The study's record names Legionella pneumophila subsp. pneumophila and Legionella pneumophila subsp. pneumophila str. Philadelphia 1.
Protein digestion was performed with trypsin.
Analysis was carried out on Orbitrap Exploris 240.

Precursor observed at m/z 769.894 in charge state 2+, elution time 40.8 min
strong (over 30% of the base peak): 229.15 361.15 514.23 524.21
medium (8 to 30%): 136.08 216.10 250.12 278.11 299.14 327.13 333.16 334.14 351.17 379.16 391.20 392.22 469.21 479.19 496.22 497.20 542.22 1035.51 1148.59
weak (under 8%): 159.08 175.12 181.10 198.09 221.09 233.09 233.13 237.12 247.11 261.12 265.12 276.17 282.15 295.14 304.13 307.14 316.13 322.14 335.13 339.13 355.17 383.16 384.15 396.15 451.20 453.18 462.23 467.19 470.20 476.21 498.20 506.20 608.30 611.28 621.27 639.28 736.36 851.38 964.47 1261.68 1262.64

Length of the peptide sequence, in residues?
Residues: 14.

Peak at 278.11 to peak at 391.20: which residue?
It works out to 113.09, which fits leucine or isoleucine (L/I) (residue mass 113.08).

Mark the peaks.
136.08 (Imm-Y), 175.12 (y1), 250.12 (a2), 276.17 (y2), 278.11 (b2), 391.20 (b3), 608.30 (y6), 736.36 (y7), 851.38 (y8), 964.47 (y9), 1035.51 (y10), 1148.59 (y11), 1261.68 (y12)

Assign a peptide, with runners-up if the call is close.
{"NYILAIDQGTSSTR": 0.99}

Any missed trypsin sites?
Missed sites: 0.

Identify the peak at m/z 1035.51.
That peak, m/z 1035.51, is y10: the last 10 residues (AIDQGTSSTR), charge 1+.

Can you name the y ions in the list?
y1, y2, y6, y7, y8, y9, y10, y11 and y12.

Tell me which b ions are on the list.
b2 and b3.